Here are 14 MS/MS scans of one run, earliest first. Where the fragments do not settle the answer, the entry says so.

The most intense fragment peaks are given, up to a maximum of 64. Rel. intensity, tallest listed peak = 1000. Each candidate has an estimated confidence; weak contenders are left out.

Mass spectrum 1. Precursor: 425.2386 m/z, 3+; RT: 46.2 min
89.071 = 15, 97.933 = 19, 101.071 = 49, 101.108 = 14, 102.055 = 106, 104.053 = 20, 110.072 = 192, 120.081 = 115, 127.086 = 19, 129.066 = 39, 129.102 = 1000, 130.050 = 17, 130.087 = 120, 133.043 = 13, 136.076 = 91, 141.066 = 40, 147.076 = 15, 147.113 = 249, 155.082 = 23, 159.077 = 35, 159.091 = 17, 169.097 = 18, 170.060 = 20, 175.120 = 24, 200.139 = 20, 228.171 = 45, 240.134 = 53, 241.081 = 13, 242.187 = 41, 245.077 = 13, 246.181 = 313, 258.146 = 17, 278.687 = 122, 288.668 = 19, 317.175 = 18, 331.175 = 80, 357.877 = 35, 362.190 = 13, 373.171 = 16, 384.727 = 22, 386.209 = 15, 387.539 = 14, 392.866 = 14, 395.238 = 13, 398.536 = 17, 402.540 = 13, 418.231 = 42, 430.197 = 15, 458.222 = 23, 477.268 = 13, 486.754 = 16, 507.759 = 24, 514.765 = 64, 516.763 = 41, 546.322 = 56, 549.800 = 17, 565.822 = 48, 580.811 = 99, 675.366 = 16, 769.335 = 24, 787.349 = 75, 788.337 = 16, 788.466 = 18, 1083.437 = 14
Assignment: LKEDIEKGDVK
Confidence: near certain, 99%
Peak identities: 147.113 y1 +K, 246.181 y2 +V, 418.231 y4 +GD, 546.322 y5 +K, 675.366 y6 +E, 516.763 y9++ +EDI, 580.811 y10++ +K, 242.187 b2 +LK, 514.765 b9++, 129.102 y1-H2O, 130.087 y1-NH3, 228.171 y2-H2O, 507.759 y9-H2O++, 373.171 internal KED, 101.108 Imm-K, 102.055 Imm-E

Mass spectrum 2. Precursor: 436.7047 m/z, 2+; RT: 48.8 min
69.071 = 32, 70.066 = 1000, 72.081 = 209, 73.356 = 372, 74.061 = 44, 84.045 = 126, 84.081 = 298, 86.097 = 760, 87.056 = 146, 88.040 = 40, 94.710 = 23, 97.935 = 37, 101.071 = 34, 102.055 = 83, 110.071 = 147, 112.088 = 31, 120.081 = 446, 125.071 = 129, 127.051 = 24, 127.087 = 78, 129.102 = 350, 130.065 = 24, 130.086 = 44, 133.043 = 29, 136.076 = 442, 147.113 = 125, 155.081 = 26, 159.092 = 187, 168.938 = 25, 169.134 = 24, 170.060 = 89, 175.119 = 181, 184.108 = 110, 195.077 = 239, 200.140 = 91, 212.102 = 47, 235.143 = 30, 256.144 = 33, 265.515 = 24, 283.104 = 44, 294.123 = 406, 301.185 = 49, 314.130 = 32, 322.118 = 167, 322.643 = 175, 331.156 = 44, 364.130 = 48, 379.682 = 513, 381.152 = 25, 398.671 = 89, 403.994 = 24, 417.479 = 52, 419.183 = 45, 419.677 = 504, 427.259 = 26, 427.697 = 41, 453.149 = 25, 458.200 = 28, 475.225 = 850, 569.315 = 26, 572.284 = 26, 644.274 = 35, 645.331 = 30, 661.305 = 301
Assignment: NPWGNER
Confidence: toss-up, 50%
Lower-ranked matches: other (toss-up, 50%)
Peak identities: 175.119 y1 +R, 475.225 y4 +GNE, 661.305 y5 +W, 331.156 y5++, 379.682 y6++ +P, 212.102 b2 +NP, 458.200 y4-NH3, 644.274 y5-NH3, 322.643 y5-NH3++, 195.077 b2-NH3, 381.152 b3-NH3, 87.056 a1, 184.108 a2, 427.697 precursor-H2O++, 70.066 Imm-P, 84.045 Imm-E-H2O, 102.055 Imm-E, 112.088 Imm-R-NH3, 159.092 Imm-W

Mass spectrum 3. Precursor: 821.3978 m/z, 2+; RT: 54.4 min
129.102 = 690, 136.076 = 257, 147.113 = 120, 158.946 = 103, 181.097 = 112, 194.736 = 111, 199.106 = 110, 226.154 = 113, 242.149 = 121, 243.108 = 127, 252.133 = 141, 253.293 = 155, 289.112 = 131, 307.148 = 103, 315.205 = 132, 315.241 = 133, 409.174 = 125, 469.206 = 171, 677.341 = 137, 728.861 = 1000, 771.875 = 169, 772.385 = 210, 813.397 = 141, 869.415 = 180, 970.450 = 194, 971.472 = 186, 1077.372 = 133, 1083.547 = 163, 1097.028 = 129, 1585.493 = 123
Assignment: no reliable match

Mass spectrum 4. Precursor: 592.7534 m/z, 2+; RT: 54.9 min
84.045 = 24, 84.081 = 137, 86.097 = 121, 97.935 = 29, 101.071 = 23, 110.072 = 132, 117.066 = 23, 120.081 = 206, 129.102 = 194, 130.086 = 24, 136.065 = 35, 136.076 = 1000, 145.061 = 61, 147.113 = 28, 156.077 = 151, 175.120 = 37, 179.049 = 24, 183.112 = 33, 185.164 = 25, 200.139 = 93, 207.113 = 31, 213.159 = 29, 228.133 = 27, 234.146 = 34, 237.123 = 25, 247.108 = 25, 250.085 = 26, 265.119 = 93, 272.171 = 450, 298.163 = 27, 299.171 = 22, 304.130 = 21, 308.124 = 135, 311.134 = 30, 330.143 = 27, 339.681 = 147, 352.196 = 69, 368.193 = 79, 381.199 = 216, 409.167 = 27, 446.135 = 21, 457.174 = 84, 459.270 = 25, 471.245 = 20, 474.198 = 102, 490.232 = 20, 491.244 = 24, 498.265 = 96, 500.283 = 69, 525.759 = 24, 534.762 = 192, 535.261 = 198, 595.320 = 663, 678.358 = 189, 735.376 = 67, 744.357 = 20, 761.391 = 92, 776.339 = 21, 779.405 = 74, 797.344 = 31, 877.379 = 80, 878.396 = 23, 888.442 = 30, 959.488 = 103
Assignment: unassigned

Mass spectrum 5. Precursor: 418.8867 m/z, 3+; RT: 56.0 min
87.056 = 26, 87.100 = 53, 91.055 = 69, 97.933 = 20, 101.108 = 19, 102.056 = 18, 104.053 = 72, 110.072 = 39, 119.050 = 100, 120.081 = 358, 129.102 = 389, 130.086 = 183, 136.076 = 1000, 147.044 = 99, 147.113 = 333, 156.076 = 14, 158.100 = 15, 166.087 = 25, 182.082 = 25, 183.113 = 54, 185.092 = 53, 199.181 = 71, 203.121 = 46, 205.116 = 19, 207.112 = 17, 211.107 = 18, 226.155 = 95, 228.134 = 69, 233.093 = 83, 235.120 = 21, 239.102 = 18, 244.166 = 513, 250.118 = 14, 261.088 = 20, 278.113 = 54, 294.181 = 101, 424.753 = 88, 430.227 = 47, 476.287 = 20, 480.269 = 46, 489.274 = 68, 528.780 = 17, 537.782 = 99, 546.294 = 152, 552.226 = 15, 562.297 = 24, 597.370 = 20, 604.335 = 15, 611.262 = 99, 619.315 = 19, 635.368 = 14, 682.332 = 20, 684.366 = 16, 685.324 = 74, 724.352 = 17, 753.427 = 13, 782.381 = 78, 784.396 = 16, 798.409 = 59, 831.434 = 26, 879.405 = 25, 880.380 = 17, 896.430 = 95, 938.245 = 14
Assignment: YNEGRVEIFK
Confidence: very likely, 90%
Peak identities: 147.113 y1 +K, 294.181 y2 +F, 635.368 y5 +VEI, 424.753 y7++ +GR, 489.274 y8++ +E, 546.294 y9++ +N, 278.113 b2 +YN, 129.102 y1-H2O, 130.086 y1-NH3, 480.269 y8-H2O++, 537.782 y9-NH3++, 261.088 b2-NH3, 250.118 a2, 87.056 Imm-N, 101.108 Imm-K, 102.056 Imm-E, 120.081 Imm-F, 136.076 Imm-Y

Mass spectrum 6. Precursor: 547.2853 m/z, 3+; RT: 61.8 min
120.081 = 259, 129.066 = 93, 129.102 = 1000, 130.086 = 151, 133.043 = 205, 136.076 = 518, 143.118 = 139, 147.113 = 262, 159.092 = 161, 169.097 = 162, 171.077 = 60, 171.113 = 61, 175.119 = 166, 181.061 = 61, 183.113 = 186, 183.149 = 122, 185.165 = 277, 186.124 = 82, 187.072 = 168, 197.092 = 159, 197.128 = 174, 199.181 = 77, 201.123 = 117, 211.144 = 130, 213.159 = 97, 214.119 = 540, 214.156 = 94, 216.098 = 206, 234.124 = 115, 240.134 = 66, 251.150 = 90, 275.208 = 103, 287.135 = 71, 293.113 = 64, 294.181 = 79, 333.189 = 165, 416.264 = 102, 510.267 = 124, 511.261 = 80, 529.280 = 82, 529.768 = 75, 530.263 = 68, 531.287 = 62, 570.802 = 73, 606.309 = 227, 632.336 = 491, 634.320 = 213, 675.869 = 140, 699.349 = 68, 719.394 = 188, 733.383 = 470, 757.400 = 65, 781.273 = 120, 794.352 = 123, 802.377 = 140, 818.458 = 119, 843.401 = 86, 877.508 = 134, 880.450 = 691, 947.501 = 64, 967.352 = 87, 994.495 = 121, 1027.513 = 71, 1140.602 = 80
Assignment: no reliable match

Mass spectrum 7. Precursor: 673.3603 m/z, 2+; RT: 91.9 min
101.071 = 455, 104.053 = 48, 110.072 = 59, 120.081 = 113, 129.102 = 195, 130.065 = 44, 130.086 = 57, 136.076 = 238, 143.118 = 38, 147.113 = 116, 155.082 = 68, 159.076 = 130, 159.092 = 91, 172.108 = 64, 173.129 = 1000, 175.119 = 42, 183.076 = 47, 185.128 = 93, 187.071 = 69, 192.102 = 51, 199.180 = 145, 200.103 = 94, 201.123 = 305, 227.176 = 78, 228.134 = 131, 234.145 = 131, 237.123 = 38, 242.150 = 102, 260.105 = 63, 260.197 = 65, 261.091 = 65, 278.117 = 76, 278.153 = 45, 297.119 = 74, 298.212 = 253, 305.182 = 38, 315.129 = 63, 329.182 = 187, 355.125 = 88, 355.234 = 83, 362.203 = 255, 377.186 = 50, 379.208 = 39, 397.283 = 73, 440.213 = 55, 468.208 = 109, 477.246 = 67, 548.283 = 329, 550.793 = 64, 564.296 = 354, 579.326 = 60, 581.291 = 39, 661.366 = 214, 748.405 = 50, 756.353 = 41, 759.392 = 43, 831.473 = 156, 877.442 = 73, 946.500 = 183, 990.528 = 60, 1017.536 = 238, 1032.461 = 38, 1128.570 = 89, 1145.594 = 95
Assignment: SIQADGLLWGASK
Confidence: near certain, 99%
Peak identities: 147.113 y1 +K, 234.145 y2 +S, 305.182 y3 +A, 362.203 y4 +G, 548.283 y5 +W, 661.366 y6 +L, 831.473 y8 +GL, 946.500 y9 +D, 1017.536 y10 +A, 1145.594 y11 +Q, 201.123 b2 +SI, 329.182 b3 +Q, 129.102 y1-H2O, 130.086 y1-NH3, 1128.570 y11-NH3, 564.296 y11-H2O++, 173.129 a2, 159.076 internal AS, 172.108 internal QA-CO, 187.071 internal AD, 199.180 internal LL-CO, 200.103 internal QA, 227.176 internal LL, 242.150 internal IQ, 315.129 internal QAD, 101.071 Imm-Q, 159.092 Imm-W

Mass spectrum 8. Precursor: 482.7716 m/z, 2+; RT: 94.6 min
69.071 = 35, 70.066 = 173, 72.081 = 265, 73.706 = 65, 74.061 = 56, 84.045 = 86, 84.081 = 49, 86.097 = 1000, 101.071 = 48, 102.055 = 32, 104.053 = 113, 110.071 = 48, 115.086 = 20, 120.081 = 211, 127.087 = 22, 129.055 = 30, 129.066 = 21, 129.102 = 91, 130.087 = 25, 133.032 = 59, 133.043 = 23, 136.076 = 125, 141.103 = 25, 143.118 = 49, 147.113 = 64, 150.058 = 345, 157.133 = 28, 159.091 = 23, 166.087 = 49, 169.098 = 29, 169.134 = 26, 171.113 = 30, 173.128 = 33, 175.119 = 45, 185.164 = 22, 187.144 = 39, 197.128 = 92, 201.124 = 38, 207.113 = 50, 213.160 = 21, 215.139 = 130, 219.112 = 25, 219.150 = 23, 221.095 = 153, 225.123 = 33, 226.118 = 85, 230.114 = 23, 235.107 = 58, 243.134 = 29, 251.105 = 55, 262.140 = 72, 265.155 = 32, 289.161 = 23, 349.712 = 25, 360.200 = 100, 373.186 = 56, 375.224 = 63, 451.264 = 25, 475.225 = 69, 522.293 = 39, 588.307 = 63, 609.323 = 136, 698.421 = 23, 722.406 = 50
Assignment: ELISFLDK
Confidence: very likely, 95%
Peak identities: 147.113 y1 +K, 262.140 y2 +D, 375.224 y3 +L, 522.293 y4 +F, 609.323 y5 +S, 722.406 y6 +I, 243.134 b2 +EL, 129.102 y1-H2O, 130.087 y1-NH3, 225.123 b2-H2O, 102.055 a1, 215.139 a2, 84.045 Imm-E-H2O, 84.081 Imm-K-NH3, 86.097 Imm-L/I, 120.081 Imm-F

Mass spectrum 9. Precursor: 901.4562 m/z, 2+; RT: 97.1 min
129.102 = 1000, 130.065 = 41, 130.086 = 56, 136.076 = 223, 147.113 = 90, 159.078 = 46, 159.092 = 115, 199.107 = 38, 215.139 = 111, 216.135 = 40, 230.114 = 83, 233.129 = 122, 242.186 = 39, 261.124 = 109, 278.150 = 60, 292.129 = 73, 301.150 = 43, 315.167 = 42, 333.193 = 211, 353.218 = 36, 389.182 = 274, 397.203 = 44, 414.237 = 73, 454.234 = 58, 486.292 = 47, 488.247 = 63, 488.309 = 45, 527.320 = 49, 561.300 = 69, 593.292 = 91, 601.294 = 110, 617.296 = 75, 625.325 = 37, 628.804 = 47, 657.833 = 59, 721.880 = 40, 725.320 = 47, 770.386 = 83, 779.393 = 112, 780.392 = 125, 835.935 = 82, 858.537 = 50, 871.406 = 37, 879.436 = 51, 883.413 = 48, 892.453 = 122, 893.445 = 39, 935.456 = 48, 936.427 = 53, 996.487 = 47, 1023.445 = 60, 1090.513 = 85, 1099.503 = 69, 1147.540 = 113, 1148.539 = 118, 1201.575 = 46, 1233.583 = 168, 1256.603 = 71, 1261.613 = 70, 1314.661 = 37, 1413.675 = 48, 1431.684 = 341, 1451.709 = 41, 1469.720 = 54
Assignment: ELKPTPLSEMDIDWK
Confidence: near certain, 99%
Peak identities: 147.113 y1 +K, 333.193 y2 +W, 561.300 y4 +ID, 1023.445 y8, 1233.583 y10 +PL, 617.296 y10++, 1431.684 y12 +PT, 780.392 y13++ +K, 1469.720 b13, 129.102 y1-H2O, 130.086 y1-NH3, 1413.675 y12-H2O, 353.218 b3-H2O, 1451.709 b13-H2O, 215.139 a2, 892.453 precursor-H2O++, 159.092 Imm-W

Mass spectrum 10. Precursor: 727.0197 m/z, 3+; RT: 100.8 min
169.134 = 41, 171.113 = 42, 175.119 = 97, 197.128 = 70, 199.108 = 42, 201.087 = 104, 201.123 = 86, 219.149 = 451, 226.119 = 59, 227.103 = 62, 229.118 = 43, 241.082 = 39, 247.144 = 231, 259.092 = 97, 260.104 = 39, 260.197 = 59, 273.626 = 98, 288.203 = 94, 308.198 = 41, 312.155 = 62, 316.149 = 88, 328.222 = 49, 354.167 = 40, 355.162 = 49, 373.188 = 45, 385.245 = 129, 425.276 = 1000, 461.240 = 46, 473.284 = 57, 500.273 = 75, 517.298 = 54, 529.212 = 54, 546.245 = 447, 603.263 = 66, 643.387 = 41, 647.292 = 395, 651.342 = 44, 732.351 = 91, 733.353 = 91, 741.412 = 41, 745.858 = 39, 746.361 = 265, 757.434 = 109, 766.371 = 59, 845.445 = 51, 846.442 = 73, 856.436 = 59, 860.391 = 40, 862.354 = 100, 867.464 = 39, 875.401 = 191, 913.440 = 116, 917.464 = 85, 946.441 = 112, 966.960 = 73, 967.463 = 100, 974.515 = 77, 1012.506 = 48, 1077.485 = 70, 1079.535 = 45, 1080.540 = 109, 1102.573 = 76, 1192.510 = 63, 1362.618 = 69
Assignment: FVVDIDKGIDMAEVTPNC(cam)R
Confidence: near certain, 99%
Peak identities: 175.119 y1 +R, 546.245 y4 +PNC(cam), 273.626 y4++, 647.292 y5 +T, 746.361 y6 +V, 875.401 y7 +E, 946.441 y8 +A, 1077.485 y9 +M, 1192.510 y10 +D, 1362.618 y12 +GI, 745.858 y13++ +K, 966.960 y17++, 247.144 b2 +FV, 461.240 b4 +VD, 1102.573 b10, 219.149 a2, 171.113 internal GI, 199.108 internal TP, 201.087 internal AE, 201.123 internal VT, 229.118 internal DI, 967.463 y17++ M+1

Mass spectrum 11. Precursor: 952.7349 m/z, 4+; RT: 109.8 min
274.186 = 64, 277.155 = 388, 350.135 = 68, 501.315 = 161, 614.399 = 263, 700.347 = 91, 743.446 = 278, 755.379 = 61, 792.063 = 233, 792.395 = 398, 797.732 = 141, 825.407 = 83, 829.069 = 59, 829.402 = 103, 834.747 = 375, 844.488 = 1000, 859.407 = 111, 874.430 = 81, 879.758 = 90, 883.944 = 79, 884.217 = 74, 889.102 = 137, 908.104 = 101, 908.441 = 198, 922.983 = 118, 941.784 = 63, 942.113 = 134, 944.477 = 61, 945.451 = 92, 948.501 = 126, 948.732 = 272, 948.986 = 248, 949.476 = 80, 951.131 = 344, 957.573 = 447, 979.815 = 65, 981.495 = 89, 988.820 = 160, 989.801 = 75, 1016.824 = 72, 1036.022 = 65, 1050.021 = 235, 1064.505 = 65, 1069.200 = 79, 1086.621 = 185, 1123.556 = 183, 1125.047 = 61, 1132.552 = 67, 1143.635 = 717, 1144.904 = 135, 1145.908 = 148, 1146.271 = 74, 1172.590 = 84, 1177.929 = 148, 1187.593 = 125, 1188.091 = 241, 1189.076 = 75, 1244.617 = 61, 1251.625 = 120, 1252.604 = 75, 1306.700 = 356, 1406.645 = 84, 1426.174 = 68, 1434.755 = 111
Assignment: LYVGGLKEETTEENIREHFQQYGEITELNLVR
Confidence: near certain, 99%
Peak identities: 274.186 y2 +VR, 501.315 y4 +NL, 614.399 y5 +L, 743.446 y6 +E, 844.488 y7 +T, 957.573 y8 +I, 1086.621 y9 +E, 1143.635 y10 +G, 1306.700 y11 +Y, 1434.755 y12 +Q, 1244.617 y20++, 1069.200 y26+++, 1144.904 y29+++ +GGL, 1177.929 y30+++ +V, 277.155 b2 +LY, 981.495 b17++, 1050.021 b18++ +H, 700.347 b18+++, 1123.556 b19++ +F, 1187.593 b20++ +Q, 792.063 b20+++, 1251.625 b21++ +Q, 834.747 b21+++, 889.102 b22+++ +Y, 908.104 b23+++ +G, 1426.174 b24++ +E, 951.131 b24+++, 988.820 b25+++ +I, 350.135 internal YGE, 792.395 b20+++ M+1, 908.441 b23+++ M+1, 1188.091 b20++ M+1

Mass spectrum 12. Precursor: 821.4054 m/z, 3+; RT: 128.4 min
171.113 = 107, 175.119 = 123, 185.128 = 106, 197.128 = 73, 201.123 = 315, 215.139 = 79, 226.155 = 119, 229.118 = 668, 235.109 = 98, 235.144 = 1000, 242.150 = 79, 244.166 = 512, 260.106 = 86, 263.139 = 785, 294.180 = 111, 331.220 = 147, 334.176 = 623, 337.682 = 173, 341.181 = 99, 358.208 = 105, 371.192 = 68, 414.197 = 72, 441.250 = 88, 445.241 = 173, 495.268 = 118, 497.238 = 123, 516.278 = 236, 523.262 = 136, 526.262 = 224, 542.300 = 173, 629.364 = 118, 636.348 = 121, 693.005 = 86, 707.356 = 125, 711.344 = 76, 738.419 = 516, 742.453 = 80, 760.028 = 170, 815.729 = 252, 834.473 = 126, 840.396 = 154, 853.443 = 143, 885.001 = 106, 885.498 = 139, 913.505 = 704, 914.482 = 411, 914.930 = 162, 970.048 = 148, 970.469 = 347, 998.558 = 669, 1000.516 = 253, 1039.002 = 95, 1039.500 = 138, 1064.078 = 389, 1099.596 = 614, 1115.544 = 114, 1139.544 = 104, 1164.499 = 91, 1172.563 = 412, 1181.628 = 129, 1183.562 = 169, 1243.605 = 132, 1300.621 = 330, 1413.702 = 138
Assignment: ALSNHLFEELAADVYDEVDRR
Confidence: near certain, 99%
Peak identities: 175.119 y1 +R, 331.220 y2 +R, 337.682 y5++ +EVD, 526.262 y8++ +VYD, 840.396 y14++, 970.469 y16++ +LF, 1039.002 y17++ +H, 1139.544 y19++ +SN, 760.028 y19+++, 185.128 b2 +AL, 523.262 b5 +SNH, 636.348 b6 +L, 244.166 a3, 495.268 a5, 815.729 precursor-NH3+++, 1039.500 y17++ M+1

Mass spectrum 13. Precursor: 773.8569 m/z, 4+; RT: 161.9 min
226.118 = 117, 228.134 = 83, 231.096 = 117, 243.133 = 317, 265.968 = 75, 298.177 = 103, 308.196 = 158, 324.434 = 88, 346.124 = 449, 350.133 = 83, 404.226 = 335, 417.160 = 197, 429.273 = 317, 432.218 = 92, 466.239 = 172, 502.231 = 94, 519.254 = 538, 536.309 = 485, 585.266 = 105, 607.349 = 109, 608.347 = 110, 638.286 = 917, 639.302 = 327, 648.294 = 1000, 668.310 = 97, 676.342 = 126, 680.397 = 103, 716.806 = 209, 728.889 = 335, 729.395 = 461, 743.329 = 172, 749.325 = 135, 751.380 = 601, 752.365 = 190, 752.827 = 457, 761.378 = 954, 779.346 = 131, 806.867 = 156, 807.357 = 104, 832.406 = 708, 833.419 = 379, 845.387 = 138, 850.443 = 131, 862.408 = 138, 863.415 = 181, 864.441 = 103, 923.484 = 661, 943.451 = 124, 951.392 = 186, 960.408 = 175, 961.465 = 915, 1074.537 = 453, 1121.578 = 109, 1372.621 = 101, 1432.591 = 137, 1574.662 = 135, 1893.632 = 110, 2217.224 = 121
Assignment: MATAADELHTDFEAATEDVIEALEDTQR
Confidence: very likely, 90%
Peak identities: 404.226 y3 +TQR, 519.254 y4 +D, 648.294 y5 +E, 761.378 y6 +L, 832.406 y7 +A, 961.465 y8 +E, 1074.537 y9 +I, 1432.591 b13, 716.806 b13++, 1574.662 b15 +AA, 960.408 b18++ +TED, 502.231 y4-NH3, 943.451 y8-H2O, 743.329 b14-H2O++, 951.392 b18-H2O++, 346.124 internal TED, 417.160 internal ATED

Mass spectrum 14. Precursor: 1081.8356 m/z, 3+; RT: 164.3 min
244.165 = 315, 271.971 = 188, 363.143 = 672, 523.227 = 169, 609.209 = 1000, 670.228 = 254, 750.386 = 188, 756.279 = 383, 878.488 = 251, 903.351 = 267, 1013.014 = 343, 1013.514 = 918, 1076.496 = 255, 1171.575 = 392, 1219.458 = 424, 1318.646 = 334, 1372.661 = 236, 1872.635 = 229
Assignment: (pyro)-QHNMDFFC(cam)GVPDSLLKDFC(cam)AYVATVTPK
Confidence: very likely, 90%
Peak identities: 244.165 y2 +PK, 878.488 y8, 750.386 y13++, 1013.014 y18++, 363.143 b3 +(pyro)-QHN, 609.209 b5 +MD, 756.279 b6 +F, 903.351 b7 +F, 1219.458 b10 +C(cam)GV

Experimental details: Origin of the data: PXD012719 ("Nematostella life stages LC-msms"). The sample derives from Nematostella vectensis. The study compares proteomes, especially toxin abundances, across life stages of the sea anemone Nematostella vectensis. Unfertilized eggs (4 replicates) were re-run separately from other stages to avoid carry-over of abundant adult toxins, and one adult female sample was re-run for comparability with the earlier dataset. Protease: trypsin. These are HCD spectra acquired on Q Exactive.